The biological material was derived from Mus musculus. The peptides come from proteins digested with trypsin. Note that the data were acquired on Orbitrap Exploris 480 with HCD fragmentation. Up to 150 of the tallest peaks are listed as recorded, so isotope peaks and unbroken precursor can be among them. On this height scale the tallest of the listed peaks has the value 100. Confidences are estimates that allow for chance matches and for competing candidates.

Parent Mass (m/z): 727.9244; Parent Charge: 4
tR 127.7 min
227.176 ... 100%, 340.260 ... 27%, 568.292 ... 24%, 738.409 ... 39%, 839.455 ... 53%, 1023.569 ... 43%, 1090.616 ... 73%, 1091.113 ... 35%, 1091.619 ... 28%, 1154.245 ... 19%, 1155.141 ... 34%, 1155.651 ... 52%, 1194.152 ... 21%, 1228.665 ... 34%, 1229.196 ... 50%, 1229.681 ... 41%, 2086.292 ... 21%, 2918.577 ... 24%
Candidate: ILLIFEGTNEILRLFIALTGLQHAGR 90%
Modifications: none; Share of listed intensity explained: 75%; Cleavages seen: 9 of 25; Measured neutral mass: 2907.668 Da; Order not shown by the fragments: G7-I16, A17-L18, G20-L21, Q22-R26
Peak identities:
m/z 227.176: b2
m/z 340.260: b3
m/z 568.292: y5
m/z 738.409: y7
m/z 839.455: y8
m/z 1023.569: y10
m/z 1090.616: y20(2+)
m/z 1091.113: y20(2+)+i
m/z 1091.619: y20(2+)+2i
m/z 1155.141: y21(2+)
m/z 1155.651: y21(2+)+i
m/z 1228.665: y22(2+)